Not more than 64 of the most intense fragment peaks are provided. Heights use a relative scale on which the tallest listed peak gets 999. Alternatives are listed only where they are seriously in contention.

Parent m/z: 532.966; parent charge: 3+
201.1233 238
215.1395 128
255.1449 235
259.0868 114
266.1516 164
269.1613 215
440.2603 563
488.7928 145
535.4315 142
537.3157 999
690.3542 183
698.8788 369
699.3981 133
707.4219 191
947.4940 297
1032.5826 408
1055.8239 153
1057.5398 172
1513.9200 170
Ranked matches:
1) SLGTFRLDGIPPAPR | 90%
PTMs: none | Formula: C72H117N21O20 | Explained intensity: 65%
Peaks accounted for: 201.12 -> b2+ | 255.14 -> y2-NH3+ | 266.15 -> internal PPA | 269.16 -> y5++ | 440.26 -> y4+ | 537.32 -> y5+ | 698.88 -> y13++ | 707.42 -> y7+ | 947.49 -> b9+

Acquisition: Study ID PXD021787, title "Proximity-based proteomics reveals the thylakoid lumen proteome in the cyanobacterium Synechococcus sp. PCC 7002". The study covers Synechococcus sp. and Picosynechococcus sp. PCC 7002. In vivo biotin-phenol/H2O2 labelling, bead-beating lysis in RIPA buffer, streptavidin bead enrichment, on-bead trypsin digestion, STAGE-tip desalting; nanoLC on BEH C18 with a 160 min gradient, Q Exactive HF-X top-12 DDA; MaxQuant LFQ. Sample details: strain: PCC 7002; material: cells; medium: A+ medium, 37 °C, continuous light; treatment: biotin-phenol 2.5 mM 30 min then H2O2 10 mM 1 min (APEX2 labelling); extract: streptavidin enrichment of biotinylated proteins, on-bead trypsin digest. The digest was prepared with trypsin. Acquisition instrument: Q Exactive HF-X. These are deconvoluted peaks, so an ion of higher charge, the precursor included, can appear at its 1+ m/z.